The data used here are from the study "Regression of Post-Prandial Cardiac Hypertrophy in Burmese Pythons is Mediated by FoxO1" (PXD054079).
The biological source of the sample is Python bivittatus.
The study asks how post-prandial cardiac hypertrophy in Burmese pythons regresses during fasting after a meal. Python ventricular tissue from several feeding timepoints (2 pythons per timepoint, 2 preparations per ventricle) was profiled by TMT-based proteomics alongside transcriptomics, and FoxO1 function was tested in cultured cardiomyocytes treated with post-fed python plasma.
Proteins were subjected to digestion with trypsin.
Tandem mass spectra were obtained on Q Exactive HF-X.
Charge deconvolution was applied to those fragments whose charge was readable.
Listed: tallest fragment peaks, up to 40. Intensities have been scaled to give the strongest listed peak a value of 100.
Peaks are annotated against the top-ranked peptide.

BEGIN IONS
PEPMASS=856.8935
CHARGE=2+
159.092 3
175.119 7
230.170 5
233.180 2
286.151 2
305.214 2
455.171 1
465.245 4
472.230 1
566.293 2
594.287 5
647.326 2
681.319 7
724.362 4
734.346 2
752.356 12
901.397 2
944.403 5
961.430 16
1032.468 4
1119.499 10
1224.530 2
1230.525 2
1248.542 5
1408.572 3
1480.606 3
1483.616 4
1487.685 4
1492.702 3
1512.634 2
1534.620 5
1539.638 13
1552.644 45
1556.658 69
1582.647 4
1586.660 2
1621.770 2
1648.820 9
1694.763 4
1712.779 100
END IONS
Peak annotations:
159.092	immonium W
175.119	y1
286.151	y2-NH3
305.214	tag ion
465.245	b1
472.230	y3-NH3
566.293	a2
594.287	b2
647.326	y5
681.319	b3
724.362	a4
734.346	b4-H2O
752.356	b4
944.403	y8-NH3
961.430	y8
1032.468	y9
1119.499	y10
1224.530	b9
1230.525	y11-H2O
1248.542	y11
1712.779	prec
Candidates: {"[TMTpro]-C[Carbamidomethyl]ESAPGC[Carbamidomethyl]GTWQR": 0.99}
Chemical formula: C64[13C]7H110N20[15N]2O23S2
Bond coverage: 7 of 11
Taxon: Python bivittatus
Stretches of unproven order: P5-C7, G8-T9, W10-Q11